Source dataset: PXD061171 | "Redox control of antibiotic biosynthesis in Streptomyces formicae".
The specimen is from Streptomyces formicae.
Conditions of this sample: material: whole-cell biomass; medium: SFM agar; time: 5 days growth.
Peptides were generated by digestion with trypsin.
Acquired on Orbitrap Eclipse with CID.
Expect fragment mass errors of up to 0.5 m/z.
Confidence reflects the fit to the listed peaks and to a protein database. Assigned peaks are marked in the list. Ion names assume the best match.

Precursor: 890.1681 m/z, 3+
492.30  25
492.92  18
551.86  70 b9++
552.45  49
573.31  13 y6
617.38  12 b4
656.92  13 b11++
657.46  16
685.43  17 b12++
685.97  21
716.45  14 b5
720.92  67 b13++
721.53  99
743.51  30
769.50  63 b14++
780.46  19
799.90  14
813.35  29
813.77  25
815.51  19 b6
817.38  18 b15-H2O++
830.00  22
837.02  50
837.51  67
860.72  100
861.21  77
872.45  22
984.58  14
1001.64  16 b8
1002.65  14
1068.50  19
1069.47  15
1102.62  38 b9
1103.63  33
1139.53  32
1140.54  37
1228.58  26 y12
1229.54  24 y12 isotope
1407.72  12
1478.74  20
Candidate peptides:
1) (+304.21)-AGLAVVSVTPLGAPNPLSM(+15.99)IEVAAA - high
Mods: a TMTpro tag on the N-terminus and oxidation on M19
Theoretical neutral mass: 2667.4842 Da
Mass error: -0.6 ppm
Explained intensity: 32%
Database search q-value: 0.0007
From protein: O-methyltransferase, family 2 (KY5_6801, A0A291QJB7)
Protein positions: 320-344
Taxon: Streptomyces formicae